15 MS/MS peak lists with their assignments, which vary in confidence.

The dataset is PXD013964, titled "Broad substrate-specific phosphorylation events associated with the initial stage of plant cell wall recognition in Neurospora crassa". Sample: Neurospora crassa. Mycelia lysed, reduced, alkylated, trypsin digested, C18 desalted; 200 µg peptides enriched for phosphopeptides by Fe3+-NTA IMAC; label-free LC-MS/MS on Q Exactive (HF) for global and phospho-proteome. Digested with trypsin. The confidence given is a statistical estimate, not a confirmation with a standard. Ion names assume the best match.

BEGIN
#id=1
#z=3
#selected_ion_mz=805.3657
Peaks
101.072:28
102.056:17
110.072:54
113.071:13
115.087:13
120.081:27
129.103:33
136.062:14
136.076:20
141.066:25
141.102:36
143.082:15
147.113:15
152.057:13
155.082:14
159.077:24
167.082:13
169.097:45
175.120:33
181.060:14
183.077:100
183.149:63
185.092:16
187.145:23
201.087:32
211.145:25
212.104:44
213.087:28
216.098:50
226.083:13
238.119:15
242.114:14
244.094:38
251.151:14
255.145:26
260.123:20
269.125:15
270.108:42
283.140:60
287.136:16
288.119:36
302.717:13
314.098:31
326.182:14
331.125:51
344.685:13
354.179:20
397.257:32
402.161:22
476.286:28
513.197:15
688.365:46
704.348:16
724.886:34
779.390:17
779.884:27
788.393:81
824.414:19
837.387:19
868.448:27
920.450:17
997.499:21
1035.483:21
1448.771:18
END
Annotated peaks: 147.113 (y1 +K); 397.257 (y3 +HL); 868.448 (y7); 997.499 (y8 +E); 837.387 (y15²⁺); 201.087 (b2 +[Acetyl]-SA); 288.119 (b3 +S); 129.103 (y1-H2O); 704.348 (y13-H3PO4²⁺); 788.393 (y15-H3PO4²⁺); 183.077 (b2-H2O); 270.108 (b3-H2O); 513.197 (b5-H2O); 102.056 (a1); 260.123 (a3); 269.125 (int(ASQ-H2O)); 283.140 (int(PAN)); 287.136 (int(ASQ)); 331.125 (int(SQD)); 402.161 (int(ASQD)); 101.072 (imm(Q)); 110.072 (imm(H))
Peptide: [Acetyl]-SASQDPIPANGGS[Phospho]IEENLDHLK
Confidence: highly likely
Other possibilities: none found
PTMs: acetylation on the N-terminus and phosphorylation on S13
Monoisotopic mass: 2413.0799 Da
Intensity explained: 43%
Bonds covered: 7 of 21
Measured neutral mass: 2413.075 Da

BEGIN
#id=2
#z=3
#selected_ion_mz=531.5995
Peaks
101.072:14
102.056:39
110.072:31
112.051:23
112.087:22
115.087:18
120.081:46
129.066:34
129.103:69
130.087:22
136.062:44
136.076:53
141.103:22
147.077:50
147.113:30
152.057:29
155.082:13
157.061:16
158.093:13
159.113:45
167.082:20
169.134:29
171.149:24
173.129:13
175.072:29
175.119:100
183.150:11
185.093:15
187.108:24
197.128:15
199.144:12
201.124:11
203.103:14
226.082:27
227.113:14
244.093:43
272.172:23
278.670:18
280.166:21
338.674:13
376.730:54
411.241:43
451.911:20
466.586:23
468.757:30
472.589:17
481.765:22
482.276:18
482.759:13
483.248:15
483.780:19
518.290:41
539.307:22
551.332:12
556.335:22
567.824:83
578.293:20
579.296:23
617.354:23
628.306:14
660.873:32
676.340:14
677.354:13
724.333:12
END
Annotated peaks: 175.119 (y1 +R); 556.335 (y4 +PQR); 278.670 (y4²⁺); 376.730 (y6²⁺ +PV); 175.072 (b2 +SS); 158.093 (y1-NH3); 539.307 (y4-NH3); 411.241 (y7-H3PO4²⁺); 468.757 (y8-H3PO4²⁺); 518.290 (y9-H3PO4²⁺); 567.824 (y10-H3PO4²⁺); 617.354 (y11-H3PO4²⁺); 660.873 (y12-H3PO4²⁺); 157.061 (b2-H2O); 244.093 (b3-H2O); 147.077 (a2); 101.072 (imm(Q)); 112.087 (imm(R-NH3))
Peptide: SSSVVVDS[Phospho]PVPQRR
Confidence: almost certain
Other possibilities: none found
PTMs: phosphorylation on S8
Monoisotopic mass: 1591.7719 Da
Intensity explained: 38%
Bonds covered: 4 of 13
Measured neutral mass: 1591.777 Da

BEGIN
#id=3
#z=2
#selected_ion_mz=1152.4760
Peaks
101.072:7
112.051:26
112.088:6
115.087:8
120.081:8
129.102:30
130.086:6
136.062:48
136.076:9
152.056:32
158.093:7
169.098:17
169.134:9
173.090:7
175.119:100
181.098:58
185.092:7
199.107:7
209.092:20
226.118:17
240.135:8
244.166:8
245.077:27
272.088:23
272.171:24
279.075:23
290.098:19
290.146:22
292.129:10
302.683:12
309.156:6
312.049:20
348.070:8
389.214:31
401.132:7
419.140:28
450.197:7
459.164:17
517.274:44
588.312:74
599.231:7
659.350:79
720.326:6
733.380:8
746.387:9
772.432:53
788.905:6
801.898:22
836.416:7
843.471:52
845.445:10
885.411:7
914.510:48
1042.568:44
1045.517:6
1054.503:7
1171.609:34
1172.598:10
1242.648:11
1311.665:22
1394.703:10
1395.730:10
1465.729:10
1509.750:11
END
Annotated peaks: 175.119 (y1 +R); 290.146 (y2 +D); 389.214 (y3 +V); 517.274 (y4 +Q); 588.312 (y5 +A); 659.350 (y6 +A); 772.432 (y7 +L); 843.471 (y8 +A); 914.510 (y9 +A); 1042.568 (y10 +Q); 1171.609 (y11 +E); 1242.648 (y12 +A); 290.098 (b3 +SSD); 419.140 (b4 +E); 158.093 (y1-NH3); 1311.665 (y13-H3PO4); 272.088 (b3-H2O); 401.132 (b4-H2O); 599.231 (b6-H3PO4); 181.098 (int(PT-H2O)); 199.107 (int(PT)); 245.077 (int(DE)); 279.075 (int(PT[Phospho])); 101.072 (imm(Q)); 112.088 (imm(R-NH3))
Peptide: SSDEPT[Phospho]PTS[Phospho]AEQAALAAQVDR
Confidence: highly likely
Other possibilities: none found
PTMs: phosphorylation on T6 and phosphorylation on S9
Monoisotopic mass: 2302.9356 Da
Intensity explained: 62%
Bonds covered: 14 of 20
Measured neutral mass: 2302.937 Da

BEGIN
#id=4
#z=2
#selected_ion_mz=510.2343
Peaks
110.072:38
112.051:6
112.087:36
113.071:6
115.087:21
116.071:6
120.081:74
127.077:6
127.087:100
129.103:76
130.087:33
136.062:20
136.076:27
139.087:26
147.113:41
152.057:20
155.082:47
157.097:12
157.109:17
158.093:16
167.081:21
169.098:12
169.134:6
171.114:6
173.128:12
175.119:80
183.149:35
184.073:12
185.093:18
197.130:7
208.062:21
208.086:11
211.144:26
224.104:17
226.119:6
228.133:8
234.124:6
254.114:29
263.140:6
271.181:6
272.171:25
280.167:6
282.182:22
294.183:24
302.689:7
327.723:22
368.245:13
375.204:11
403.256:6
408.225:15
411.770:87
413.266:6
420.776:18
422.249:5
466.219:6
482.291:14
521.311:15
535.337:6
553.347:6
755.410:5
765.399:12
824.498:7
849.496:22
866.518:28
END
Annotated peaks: 147.113 (y1 +K); 294.183 (y2 +F); 408.225 (y3 +N); 521.311 (y4 +L); 755.410 (y6 +SF); 129.103 (y1-H2O); 130.087 (y1-NH3); 167.081 (b2-H3PO4); 254.114 (b3-H3PO4); 120.081 (imm(F))
Peptide: S[Phospho]PSFLNFK
Confidence: highly likely
Other possibilities: none found
PTMs: phosphorylation on S1
Monoisotopic mass: 1018.4525 Da
Intensity explained: 25%
Bonds covered: 5 of 7
Measured neutral mass: 1018.454 Da

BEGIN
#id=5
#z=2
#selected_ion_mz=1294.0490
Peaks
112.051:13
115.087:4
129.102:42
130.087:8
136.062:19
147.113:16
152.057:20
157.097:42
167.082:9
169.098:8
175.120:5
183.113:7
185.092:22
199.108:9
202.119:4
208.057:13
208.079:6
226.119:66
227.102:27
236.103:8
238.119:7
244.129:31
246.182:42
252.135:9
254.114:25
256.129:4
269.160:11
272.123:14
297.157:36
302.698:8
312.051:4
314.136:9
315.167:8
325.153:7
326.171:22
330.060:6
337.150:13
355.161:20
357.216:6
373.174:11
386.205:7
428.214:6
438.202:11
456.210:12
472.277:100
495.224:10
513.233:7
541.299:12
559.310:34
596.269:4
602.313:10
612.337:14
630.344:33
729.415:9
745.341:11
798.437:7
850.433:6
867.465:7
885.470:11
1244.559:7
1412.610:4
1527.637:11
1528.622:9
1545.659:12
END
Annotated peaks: 147.113 (y1 +K); 246.182 (y2 +V); 472.277 (y4 +PE); 559.310 (y5 +S); 630.344 (y6 +A); 729.415 (y7 +V); 1528.622 (y14); 157.097 (b2 +GV); 244.129 (b3 +S); 315.167 (b4 +A); 130.087 (y1-NH3); 357.216 (y3-H2O); 541.299 (y5-H2O); 612.337 (y6-H2O); 798.437 (y8-H3PO4); 885.470 (y9-H3PO4); 1244.559 (y12-H3PO4); 1545.659 (y15-H3PO4); 226.119 (b3-H2O); 297.157 (b4-H2O); 129.102 (a2); 167.082 (int(PS-H2O)); 169.098 (int(AP)); 185.092 (int(PS)); 199.108 (int(PE-CO)); 227.102 (int(PE)); 238.119 (int(SAP-H2O)); 254.114 (int(PSS-H2O)); 256.129 (int(SAP)); 272.123 (int(PSS)); 314.136 (int(SPE)); 326.171 (int(PEV)); 373.174 (int(PSST))
Peptide: GVSAPSSTTGVDADDDESS[Phospho]VASPEVK
Confidence: more likely than not
Other possibilities: GVSAPSSTTGVDADDDES[Phospho]SVASPEVK [less likely]
Too few site-determining ions to place the modification firmly.
Measured neutral mass: 2586.083 Da

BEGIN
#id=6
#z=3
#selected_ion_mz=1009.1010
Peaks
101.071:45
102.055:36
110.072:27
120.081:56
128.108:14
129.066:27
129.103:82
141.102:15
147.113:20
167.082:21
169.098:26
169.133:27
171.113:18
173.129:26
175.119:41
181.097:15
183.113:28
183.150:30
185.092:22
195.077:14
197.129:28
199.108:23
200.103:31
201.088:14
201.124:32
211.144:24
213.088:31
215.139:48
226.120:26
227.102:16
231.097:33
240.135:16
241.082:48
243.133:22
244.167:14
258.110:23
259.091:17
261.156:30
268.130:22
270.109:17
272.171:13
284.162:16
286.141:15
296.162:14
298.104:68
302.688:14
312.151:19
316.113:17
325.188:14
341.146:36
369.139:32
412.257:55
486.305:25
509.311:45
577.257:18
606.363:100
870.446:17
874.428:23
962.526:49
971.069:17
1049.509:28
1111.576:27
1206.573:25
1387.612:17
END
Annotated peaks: 147.113 (y1 +K); 261.156 (y2 +N); 577.257 (y5 +NSD); 1387.612 (y12); 1049.509 (y19²⁺); 259.091 (b2 +EE); 316.113 (b3 +G); 129.103 (y1-H2O); 1206.573 (y23-H3PO4²⁺); 241.082 (b2-H2O); 298.104 (b3-H2O); 369.139 (b4-H2O); 102.055 (a1); 231.097 (a2); 258.110 (int(EGA)); 110.072 (imm(H))
Peptide: EEGAEGSTS[Phospho]PATEALKDITNETHNSDNK
Confidence: about even
Other possibilities: EEGAEGS[Phospho]TSPATEALKDITNETHNSDNK [less likely]; EEGAEGST[Phospho]SPATEALKDITNETHNSDNK [less likely]
Too few site-determining ions to place the modification firmly.
Measured neutral mass: 3024.281 Da

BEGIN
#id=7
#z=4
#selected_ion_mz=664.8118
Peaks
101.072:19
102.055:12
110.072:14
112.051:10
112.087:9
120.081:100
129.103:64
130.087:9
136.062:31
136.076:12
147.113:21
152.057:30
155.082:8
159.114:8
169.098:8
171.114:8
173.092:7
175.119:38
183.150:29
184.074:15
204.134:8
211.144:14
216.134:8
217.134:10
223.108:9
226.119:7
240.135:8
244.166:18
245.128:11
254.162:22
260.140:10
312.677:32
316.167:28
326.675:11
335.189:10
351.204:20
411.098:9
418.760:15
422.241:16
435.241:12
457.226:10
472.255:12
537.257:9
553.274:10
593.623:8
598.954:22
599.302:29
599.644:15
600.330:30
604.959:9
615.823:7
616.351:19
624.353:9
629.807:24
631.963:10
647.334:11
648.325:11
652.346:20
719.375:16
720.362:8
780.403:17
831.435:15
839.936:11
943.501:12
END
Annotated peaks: 147.113 (y1 +K); 244.166 (y2 +P); 593.623 (y16³⁺); 129.103 (y1-H2O); 130.087 (y1-NH3); 553.274 (b5-H3PO4); 652.346 (b6-H3PO4); 326.675 (b6-H3PO4²⁺); 780.403 (b7-H3PO4); 101.072 (imm(Q)); 102.055 (imm(E)); 110.072 (imm(H)); 112.087 (imm(R-NH3))
Peptide: TREPS[Phospho]VQPLESELETNHAADQPK
Confidence: about even
Other possibilities: T[Phospho]REPSVQPLESELETNHAADQPK [less likely]
Too few site-determining ions to place the modification firmly.
Measured neutral mass: 2655.218 Da

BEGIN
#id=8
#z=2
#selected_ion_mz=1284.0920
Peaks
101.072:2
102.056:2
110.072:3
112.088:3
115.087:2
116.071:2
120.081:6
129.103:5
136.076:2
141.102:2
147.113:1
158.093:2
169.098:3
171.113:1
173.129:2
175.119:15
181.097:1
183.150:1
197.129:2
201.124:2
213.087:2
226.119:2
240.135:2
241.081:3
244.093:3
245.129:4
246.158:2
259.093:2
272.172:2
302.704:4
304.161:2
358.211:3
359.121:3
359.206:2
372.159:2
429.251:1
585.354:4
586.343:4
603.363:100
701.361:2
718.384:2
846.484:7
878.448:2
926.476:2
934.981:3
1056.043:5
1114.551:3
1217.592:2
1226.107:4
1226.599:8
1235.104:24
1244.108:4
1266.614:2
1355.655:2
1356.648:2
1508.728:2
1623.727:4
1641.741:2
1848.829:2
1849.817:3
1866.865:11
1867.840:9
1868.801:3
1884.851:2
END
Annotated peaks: 175.119 (y1 +R); 246.158 (y2 +A); 603.363 (y5 +PFL); 718.384 (y6 +D); 846.484 (y7 +K); 244.093 (b2 +NE); 359.121 (b3 +D); 1849.817 (b17); 158.093 (y1-NH3); 701.361 (y6-NH3); 878.448 (y17-H3PO4²⁺); 934.981 (y18-H3PO4²⁺); 1056.043 (y20-H3PO4²⁺); 1623.727 (b16-H3PO4); 1866.865 (b18-H3PO4); 1235.104 (p-H3PO4²⁺); 141.102 (int(PA-CO)); 169.098 (int(PA)); 171.113 (int(LG)); 213.087 (int(DP)); 226.119 (int(GPA)); 245.129 (int(PF)); 358.211 (int(PFL)); 429.251 (int(PFLA)); 102.056 (imm(E)); 112.088 (imm(R-NH3)); 120.081 (imm(F))
Peptide: NEDIELGPAEGRGS[Phospho]TDKDPFLAR
Confidence: about even
Other possibilities: NEDIELGPAEGRGST[Phospho]DKDPFLAR [less likely]
Too few site-determining ions to place the modification firmly.
Measured neutral mass: 2566.169 Da

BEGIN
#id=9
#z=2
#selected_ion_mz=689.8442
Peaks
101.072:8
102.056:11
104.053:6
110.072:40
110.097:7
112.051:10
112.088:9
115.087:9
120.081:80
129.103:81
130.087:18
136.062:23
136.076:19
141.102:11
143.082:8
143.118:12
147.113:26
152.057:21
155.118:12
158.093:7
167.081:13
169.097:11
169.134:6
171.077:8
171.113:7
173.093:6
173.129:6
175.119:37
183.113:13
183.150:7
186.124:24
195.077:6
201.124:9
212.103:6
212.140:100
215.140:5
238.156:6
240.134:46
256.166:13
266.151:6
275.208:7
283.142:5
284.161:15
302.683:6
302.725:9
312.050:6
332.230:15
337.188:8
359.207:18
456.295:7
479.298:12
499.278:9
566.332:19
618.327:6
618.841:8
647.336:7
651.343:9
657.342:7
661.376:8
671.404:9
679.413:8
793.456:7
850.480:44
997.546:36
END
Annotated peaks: 147.113 (y1 +K); 275.208 (y2 +K); 332.230 (y3 +G); 479.298 (y4 +F); 566.332 (y5 +S); 679.413 (y6 +L); 793.456 (y7 +N); 850.480 (y8 +G); 997.546 (y9 +F); 499.278 (y9²⁺); 129.103 (y1-H2O); 130.087 (y1-NH3); 171.077 (b2-H3PO4); 284.161 (b3-H3PO4); 120.081 (imm(F))
Peptide: TS[Phospho]LFGNLSFGKK
Confidence: more likely than not
Other possibilities: T[Phospho]SLFGNLSFGKK [less likely]
Too few site-determining ions to place the modification firmly.
Measured neutral mass: 1377.674 Da

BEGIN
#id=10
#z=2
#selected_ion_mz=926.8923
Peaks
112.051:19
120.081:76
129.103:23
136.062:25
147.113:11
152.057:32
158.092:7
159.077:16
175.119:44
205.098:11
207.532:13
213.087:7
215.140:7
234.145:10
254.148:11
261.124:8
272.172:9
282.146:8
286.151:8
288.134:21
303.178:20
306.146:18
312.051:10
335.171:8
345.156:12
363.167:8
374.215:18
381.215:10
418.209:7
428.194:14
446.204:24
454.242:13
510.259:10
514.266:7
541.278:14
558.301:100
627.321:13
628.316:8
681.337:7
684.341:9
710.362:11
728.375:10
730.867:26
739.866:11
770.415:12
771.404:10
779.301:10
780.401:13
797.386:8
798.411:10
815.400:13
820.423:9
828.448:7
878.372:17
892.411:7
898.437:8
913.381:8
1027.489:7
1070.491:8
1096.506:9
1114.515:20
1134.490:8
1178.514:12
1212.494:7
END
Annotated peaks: 175.119 (y1 +R); 303.178 (y2 +Q); 374.215 (y3 +A); 558.301 (y5 +PS); 913.381 (y8 +STS[Phospho]); 159.077 (b2 +TG); 306.146 (b3 +F); 363.167 (b4 +G); 158.092 (y1-NH3); 286.151 (y2-NH3); 541.278 (y5-NH3); 627.321 (y6-H3PO4); 728.375 (y7-H3PO4); 815.400 (y8-H3PO4); 1178.514 (y11-H3PO4); 1212.494 (y11-CH4SO); 288.134 (b3-H2O); 345.156 (b4-H2O); 446.204 (b5-H2O); 335.171 (a4); 205.098 (int(GF)); 215.140 (int(TL)); 120.081 (imm(F))
Peptide: TGFGTLSEM[Oxidation]STS[Phospho]PSAQR
Confidence: almost certain
Other possibilities: none found
PTMs: oxidation on M9 and phosphorylation on S12
Monoisotopic mass: 1851.7710 Da
Intensity explained: 50%
Bonds covered: 8 of 16
Measured neutral mass: 1851.770 Da

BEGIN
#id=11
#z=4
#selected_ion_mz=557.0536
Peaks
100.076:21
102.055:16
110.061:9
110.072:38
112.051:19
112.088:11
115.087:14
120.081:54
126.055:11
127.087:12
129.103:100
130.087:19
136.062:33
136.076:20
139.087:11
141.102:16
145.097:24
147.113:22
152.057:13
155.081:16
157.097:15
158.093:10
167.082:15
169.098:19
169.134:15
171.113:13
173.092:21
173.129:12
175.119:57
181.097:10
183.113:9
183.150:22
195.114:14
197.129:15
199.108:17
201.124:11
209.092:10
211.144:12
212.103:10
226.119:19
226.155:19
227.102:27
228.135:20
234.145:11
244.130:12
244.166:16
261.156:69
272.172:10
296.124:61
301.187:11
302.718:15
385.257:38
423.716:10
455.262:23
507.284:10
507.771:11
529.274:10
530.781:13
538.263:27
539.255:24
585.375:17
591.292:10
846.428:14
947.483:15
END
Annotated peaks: 175.119 (y1 +R); 385.257 (y3 +PI); 585.375 (y5 +SI); 226.155 (b2 +KP); 157.097 (b3²⁺ +S); 158.093 (y1-NH3); 112.088 (imm(R-NH3))
Peptide: KPSVVASS[Phospho]PPPPITTTSIPIR
Confidence: about even
Other possibilities: KPS[Phospho]VVASSPPPPITTTSIPIR [less likely]; KPSVVAS[Phospho]SPPPPITTTSIPIR [less likely]
Too few site-determining ions to place the modification firmly.
Measured neutral mass: 2224.185 Da

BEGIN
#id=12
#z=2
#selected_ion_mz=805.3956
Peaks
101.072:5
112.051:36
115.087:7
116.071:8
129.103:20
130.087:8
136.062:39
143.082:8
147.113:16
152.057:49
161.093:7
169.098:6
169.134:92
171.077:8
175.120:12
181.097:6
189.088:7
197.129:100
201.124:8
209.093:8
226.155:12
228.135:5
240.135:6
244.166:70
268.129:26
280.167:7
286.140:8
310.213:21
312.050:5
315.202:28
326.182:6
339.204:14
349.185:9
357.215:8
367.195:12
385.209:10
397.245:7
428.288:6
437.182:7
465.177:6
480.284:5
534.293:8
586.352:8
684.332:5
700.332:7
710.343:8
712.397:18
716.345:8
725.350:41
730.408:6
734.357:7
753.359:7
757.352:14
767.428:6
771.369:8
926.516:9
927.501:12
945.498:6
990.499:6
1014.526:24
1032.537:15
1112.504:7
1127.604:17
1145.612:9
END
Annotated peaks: 147.113 (y1 +K); 244.166 (y2 +P); 315.202 (y3 +A); 428.288 (y4 +I); 586.352 (y6 +GT); 730.408 (y8 +GS); 945.498 (y10 +SQ); 1112.504 (y11 +S[Phospho]); 189.088 (b2 +ST); 286.140 (b3 +P); 385.209 (b4 +V); 129.103 (y1-H2O); 130.087 (y1-NH3); 226.155 (y2-H2O); 712.397 (y8-H2O); 927.501 (y10-H2O); 1014.526 (y11-H3PO4); 1127.604 (y12-H3PO4); 753.359 (y15-NH3²⁺); 171.077 (b2-H2O); 268.129 (b3-H2O); 367.195 (b4-H2O); 480.284 (b5-H2O); 161.093 (a2); 357.215 (a4); 310.213 (int(PVI)); 101.072 (imm(Q))
Peptide: STPVIS[Phospho]SQGSGTIAPK
Confidence: about even
Other possibilities: STPVISS[Phospho]QGSGTIAPK [less likely]; STPVISSQGS[Phospho]GTIAPK [less likely]
Too few site-determining ions to place the modification firmly.
Measured neutral mass: 1608.777 Da

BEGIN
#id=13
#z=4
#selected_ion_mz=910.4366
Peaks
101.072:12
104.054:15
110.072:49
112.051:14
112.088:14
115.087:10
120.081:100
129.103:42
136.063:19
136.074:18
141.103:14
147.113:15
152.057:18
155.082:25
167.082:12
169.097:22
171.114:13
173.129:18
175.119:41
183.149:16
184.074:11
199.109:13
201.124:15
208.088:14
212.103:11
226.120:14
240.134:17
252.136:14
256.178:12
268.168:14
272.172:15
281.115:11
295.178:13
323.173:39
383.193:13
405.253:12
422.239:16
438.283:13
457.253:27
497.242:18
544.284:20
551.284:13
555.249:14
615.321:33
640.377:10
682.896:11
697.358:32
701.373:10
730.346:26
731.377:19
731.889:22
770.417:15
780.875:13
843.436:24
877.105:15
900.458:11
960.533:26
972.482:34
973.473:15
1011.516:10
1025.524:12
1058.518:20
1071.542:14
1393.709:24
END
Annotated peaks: 175.119 (y1 +R); 457.253 (y4 +PAN); 544.284 (y5 +S); 615.321 (y6 +A); 730.346 (y7 +D); 843.436 (y8 +L); 972.482 (y9 +E); 1071.542 (y10 +V); 1393.709 (y14); 697.358 (y14²⁺); 256.178 (b2 +RV); 780.875 (b13²⁺); 120.081 (b2-NH3²⁺); 438.283 (b4-H3PO4); 268.168 (b5-H3PO4²⁺); 1058.518 (b9-H3PO4); 731.889 (b13-H3PO4²⁺); 226.120 (int(GPA)); 252.136 (int(PGP)); 323.173 (int(PGPA)); 383.193 (int(PGID)); 405.253 (int(PPPL)); 422.239 (int(PGPAV)); 551.284 (int(PGPAVE)); 104.054 (imm(M)); 112.088 (imm(R-NH3))
Peptide: RVS[Phospho]LPRAES[Phospho]PPPLPGIDDGMPGPAVELDASPANR
Confidence: highly likely
Other possibilities: none found
PTMs: phosphorylation on S3 and phosphorylation on S9
Monoisotopic mass: 3637.7001 Da
Intensity explained: 50%
Bonds covered: 11 of 33
Measured neutral mass: 3637.717 Da

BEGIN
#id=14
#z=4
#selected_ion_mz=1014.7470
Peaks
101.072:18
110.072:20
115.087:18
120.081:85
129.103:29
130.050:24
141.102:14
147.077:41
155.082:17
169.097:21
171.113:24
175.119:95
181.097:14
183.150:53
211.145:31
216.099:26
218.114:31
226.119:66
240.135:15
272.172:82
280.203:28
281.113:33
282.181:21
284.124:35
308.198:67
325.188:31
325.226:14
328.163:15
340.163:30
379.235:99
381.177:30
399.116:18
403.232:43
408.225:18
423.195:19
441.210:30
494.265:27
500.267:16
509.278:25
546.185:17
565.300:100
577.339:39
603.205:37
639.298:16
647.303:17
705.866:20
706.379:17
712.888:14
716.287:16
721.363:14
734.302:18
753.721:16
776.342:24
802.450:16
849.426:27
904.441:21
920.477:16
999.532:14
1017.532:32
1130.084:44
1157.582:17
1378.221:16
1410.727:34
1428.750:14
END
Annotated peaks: 175.119 (y1 +R); 403.232 (y3 +LD); 647.303 (y5 +ED); 776.342 (y6 +E); 904.441 (y7 +K); 1017.532 (y8 +I); 284.124 (b3 +ADP); 381.177 (b4 +P); 494.265 (b5 +I); 565.300 (b6 +A); 500.267 (y8-H2O²⁺); 1157.582 (y10-H3PO4); 1410.727 (y13-H3PO4); 705.866 (y13-H3PO4²⁺); 1130.084 (y21-H3PO4²⁺); 1378.221 (y26-H3PO4²⁺); 1428.750 (y27-H3PO4²⁺); 282.181 (int(PIA)); 308.198 (int(PPI)); 325.188 (int(PLN)); 328.163 (int(AQQ)); 340.163 (int(PQN)); 379.235 (int(PPIA)); 441.210 (int(TPQN)); 577.339 (int(PPIAPT)); 101.072 (imm(Q)); 110.072 (imm(H))
Peptide: ADPPIAPTPQNTPLNTAPISSHAQQPGVAS[Phospho]IKEEDLDR
Confidence: highly likely
Other possibilities: none found
PTMs: phosphorylation on S30
Monoisotopic mass: 4054.9637 Da
Intensity explained: 49%
Bonds covered: 10 of 37
Measured neutral mass: 4054.959 Da

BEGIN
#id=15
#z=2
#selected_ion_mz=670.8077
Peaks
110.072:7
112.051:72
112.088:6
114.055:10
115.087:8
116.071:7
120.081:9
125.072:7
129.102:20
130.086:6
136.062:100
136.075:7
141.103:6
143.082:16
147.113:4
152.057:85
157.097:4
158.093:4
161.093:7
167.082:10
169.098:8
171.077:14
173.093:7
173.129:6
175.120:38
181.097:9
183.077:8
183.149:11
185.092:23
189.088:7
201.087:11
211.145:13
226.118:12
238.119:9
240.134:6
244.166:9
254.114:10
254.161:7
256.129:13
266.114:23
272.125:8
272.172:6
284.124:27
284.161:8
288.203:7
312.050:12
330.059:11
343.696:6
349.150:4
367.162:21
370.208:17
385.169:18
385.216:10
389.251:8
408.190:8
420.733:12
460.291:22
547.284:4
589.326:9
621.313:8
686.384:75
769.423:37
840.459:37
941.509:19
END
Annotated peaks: 175.120 (y1 +R); 288.203 (y2 +L); 389.251 (y3 +T); 460.291 (y4 +A); 589.326 (y5 +E); 686.384 (y6 +P); 343.696 (y6²⁺); 114.055 (b1 +[Acetyl]-A); 201.087 (b2 +S); 158.093 (y1-NH3); 769.423 (y7-H3PO4); 385.216 (y7-H3PO4²⁺); 840.459 (y8-H3PO4); 420.733 (y8-H3PO4²⁺); 941.509 (y9-H3PO4); 183.077 (b2-H2O); 284.124 (b3-H2O); 385.169 (b4-H2O); 173.093 (a2); 112.088 (imm(R-NH3))
Peptide: [Acetyl]-ASTTAT[Phospho]PEATLR
Confidence: almost certain
Other possibilities: none found
PTMs: acetylation on the N-terminus and phosphorylation on T6
Monoisotopic mass: 1339.6021 Da
Intensity explained: 36%
Bonds covered: 8 of 11
Measured neutral mass: 1339.601 Da